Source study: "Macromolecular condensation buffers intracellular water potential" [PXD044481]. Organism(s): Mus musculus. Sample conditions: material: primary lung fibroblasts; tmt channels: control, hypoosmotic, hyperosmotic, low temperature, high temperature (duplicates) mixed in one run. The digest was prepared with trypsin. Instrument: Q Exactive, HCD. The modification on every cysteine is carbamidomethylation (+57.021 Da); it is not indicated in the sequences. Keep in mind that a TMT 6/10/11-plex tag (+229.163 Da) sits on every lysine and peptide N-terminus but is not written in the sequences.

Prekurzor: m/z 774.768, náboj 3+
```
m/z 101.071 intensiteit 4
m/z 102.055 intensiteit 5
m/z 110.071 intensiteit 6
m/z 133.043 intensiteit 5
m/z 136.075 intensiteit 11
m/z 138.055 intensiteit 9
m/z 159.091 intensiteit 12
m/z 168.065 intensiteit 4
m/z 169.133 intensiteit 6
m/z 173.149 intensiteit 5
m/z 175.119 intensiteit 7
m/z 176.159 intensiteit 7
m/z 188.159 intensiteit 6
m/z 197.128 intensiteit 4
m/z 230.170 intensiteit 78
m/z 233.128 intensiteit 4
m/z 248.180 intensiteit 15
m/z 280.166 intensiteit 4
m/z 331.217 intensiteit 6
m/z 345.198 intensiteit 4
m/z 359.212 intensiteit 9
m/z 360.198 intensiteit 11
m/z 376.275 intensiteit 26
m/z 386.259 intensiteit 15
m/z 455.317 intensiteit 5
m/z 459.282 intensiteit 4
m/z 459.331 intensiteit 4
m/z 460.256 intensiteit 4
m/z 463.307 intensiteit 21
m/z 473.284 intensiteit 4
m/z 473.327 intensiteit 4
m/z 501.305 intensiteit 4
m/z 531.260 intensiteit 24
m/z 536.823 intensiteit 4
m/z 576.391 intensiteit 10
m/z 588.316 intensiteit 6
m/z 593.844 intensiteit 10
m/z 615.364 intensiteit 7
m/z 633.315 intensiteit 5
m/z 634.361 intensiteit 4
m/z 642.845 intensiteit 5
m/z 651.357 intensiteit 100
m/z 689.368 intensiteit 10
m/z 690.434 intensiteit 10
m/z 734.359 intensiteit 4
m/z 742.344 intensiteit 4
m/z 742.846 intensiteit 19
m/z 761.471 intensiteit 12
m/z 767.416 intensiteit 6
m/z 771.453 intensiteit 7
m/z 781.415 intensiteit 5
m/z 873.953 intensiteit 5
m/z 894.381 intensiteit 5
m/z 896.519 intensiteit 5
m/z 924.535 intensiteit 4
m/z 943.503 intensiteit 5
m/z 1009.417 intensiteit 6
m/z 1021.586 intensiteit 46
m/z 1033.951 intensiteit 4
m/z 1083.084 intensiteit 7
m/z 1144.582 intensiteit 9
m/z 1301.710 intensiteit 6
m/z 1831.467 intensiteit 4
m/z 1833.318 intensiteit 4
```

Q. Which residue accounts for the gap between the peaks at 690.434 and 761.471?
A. A residue mass of 71.037, that of alanine (A), matches the observed gap of 71.037.

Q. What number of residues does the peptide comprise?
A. 15 amino acid residues.

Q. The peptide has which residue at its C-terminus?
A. Lysine (K).

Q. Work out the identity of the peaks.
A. 376.275 [y1 +K], 463.307 [y2 +S], 576.391 [y3 +L], 690.434 [y4 +N], 761.471 [y5 +A], 924.535 [y6 +Y], 1021.586 [y7 +P], 896.519 [y12^2], 359.212 [b1 +E], 531.260 [b3 +GD], 501.305 [b5^2 +LK], 536.823 [b6^2 +A], 593.844 [b7^2 +N], 1301.710 [b8 +D], 651.357 [b8^2], 781.415 [b10^2 +PY], 873.953 [b12^2 +AN], 642.845 [b8-17^2], 331.217 [a1], 102.055 [E immonium], 136.075 [Y immonium], 230.170 [intact tag]

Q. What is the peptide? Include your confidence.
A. EGDLKANDPYANLSK
Estimated probability: 0.99
Close rivals: n/a

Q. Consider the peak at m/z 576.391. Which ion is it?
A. At m/z 576.391 the ion is y3, which denotes the last 3 residues (LSK), charge 1+.

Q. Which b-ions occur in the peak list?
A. b1, b3, b5, b6, b7, b8, b10 and b12.

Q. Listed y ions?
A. y1, y2, y3, y4, y5, y6, y7 and y12.